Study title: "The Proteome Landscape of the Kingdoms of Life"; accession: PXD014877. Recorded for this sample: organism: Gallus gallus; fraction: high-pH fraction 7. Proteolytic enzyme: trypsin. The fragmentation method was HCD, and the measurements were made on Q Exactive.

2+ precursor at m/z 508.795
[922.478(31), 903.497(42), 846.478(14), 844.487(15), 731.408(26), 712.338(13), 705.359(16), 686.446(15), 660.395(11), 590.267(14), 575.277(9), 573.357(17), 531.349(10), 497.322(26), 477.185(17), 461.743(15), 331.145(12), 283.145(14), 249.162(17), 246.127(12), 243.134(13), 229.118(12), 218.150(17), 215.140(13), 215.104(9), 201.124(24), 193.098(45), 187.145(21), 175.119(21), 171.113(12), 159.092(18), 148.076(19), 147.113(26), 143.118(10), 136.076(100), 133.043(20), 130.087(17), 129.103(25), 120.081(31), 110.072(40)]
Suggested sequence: LGC[+57.0215]LELIAK (confidence 99%)
Calculated mass: 1015.5736 Da
Share of listed intensity explained: 30%
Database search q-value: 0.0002
Observed mass: 1015.575 Da
Termini: one end was not made by the enzyme
Stretches of unproven order: E5-I7
Fragment assignments: y1 (147.113) | y2 (218.150) | y5 (573.357) | y6 (686.446) | y7 (846.478) | y8 (903.497) | b2 (171.113) | b3 (331.145) | y1-H2O (129.103) | y1-NH3 (130.087) | y2-NH3 (201.124) | a2 (143.118) | imm C(cam) (133.043)